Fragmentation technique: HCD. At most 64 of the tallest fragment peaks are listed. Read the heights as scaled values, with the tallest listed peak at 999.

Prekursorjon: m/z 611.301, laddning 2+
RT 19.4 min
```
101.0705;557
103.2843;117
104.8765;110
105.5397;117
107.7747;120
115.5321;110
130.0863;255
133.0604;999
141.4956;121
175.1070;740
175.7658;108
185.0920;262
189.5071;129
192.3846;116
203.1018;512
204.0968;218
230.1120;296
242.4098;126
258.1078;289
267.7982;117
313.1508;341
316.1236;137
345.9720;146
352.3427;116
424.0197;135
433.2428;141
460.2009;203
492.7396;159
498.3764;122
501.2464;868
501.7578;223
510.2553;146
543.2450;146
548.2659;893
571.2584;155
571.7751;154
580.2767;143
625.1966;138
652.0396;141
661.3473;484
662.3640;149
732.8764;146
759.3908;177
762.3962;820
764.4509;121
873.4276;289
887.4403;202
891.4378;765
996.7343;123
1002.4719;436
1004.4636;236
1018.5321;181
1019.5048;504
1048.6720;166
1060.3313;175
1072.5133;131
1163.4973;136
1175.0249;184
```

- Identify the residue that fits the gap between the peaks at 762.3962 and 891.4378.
  Subtraction gives 129.0416, which matches the residue mass of glutamate (E) (129.0426).

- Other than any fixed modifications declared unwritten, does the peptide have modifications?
  No.

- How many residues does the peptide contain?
  It has 11 residues.

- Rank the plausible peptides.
  TTQETIDKTAN (very strong)

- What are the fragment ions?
  y1 133.06
y2 204.10
y4 433.24
y5 548.27
y6 661.35
y7 762.40
y8 891.44
y9 1019.50
y9(2+) 510.26
b2 203.10
b4 460.20
y8-18 873.43
y9-17 1002.47
b2-18 185.09
b3-18 313.15
b5-18 543.25
b9-17(2+) 501.25
b10-17 1072.51
a2 175.11
TQ internal 230.11
QE internal 258.11
immonium Q 101.07

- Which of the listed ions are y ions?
  y1, y2, y4, y5, y6, y7, y8 and y9.

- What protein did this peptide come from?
  Adipogenesis regulatory factor (ADIRF, Q15847), residues 49 to 59.